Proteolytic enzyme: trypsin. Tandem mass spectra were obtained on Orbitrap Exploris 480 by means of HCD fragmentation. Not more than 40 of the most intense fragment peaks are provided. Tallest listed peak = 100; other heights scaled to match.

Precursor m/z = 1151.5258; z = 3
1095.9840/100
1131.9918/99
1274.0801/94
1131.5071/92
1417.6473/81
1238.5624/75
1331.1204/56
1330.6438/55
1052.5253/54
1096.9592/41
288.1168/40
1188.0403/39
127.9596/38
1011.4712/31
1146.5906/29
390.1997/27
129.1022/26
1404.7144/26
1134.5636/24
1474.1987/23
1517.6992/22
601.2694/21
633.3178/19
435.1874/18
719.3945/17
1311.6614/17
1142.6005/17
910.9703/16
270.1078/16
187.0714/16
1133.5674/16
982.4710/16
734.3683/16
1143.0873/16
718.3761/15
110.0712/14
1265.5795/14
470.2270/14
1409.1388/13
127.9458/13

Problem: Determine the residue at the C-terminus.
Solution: Lysine (K).

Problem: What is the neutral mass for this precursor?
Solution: The value is 3451.556 Da, the product of (m/z − 1.00728) and 3.

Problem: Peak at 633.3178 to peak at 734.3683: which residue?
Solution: The separation is 101.0505, consistent with threonine (T) at residue mass 101.0477.

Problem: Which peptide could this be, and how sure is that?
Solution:
1. GETMSLC[+71.0371]LATLAPMEERQYMDNYTGSVNEK (90%)

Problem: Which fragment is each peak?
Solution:
129.10	y1-H2O
187.07	b2
270.11	b3-H2O
288.12	b3
390.20	y3
601.27	b6-H2O
633.32	y6
734.37	y7
1011.47	y9
1095.98	y18 2+
1131.51	y19 2+
1188.04	y20 2+
1238.56	y21 2+
1265.58	y22-NH3 2+
1274.08	y22 2+
1330.64	y23 2+
1409.14	y24-NH3 2+
1417.65	y24 2+
1474.20	y25 2+
1517.70	y26 2+

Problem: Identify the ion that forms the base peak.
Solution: The signal at m/z 1095.9840 is annotated y18 2+: the last 18 residues (PMEERQYMDNYTGSVNEK), charge 2+.

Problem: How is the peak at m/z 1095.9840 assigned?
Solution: Peak m/z 1095.9840 -> y18 2+: the last 18 residues (PMEERQYMDNYTGSVNEK), charge 2+.

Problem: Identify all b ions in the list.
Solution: b2 and b3.

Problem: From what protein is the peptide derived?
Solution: Polyribonucleotide nucleotidyltransferase (pnp, B2UNA9), residues 346 to 375.